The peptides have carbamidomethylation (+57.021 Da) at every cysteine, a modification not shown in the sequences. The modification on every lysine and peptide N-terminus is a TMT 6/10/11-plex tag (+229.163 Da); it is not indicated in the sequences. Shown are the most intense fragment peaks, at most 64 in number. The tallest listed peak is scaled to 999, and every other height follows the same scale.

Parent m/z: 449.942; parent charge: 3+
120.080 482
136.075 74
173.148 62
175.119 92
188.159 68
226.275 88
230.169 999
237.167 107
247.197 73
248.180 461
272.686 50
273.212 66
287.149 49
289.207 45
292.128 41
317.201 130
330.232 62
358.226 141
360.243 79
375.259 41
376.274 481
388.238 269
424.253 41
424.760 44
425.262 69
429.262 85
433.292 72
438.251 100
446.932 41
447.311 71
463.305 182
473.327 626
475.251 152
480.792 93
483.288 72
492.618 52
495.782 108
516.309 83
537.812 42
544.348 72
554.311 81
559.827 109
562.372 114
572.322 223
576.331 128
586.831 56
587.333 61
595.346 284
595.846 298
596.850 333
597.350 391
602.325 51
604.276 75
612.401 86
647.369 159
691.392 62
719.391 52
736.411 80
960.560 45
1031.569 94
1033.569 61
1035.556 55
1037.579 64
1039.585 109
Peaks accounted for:
- 376.274: y1+
- 473.327: y2+
- 237.167: y2++
- 480.792: y6++
- 516.309: y7++
- 317.201: b1+
- 388.238: b2+
- 572.322: b4+
- 719.391: b5+
- 438.251: b6++
- 612.401: y3-NH3+
- 554.311: b4-H2O+
- 289.207: a1+
- 360.243: a2+
- 691.392: a5+
- 120.080: F immonium
- 230.169: tag ion
Candidate: SAPSFRPK (99%)
PTMs: only the fixed ones; Theoretical neutral mass: 1346.8076 Da; Bonds covered: 6 of 7; Source protein: Disks large homolog 5 (DLG5, Q8TDM6); Residues: 1115-1122; Taxon: Homo sapiens; Measured neutral mass: 1346.804 Da

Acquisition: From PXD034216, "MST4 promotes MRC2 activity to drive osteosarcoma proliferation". Source species: Homo sapiens. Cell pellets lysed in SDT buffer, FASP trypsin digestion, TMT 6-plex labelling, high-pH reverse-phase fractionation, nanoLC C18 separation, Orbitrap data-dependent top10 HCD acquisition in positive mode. Experimental condition: strain: SaOS-2; material: osteosarcoma cells; tmt mix: MST4 overexpression and empty vector control, three replicates each. Protein digestion was performed with trypsin. Peptides were fragmented with HCD and the spectra were recorded on Orbitrap Fusion.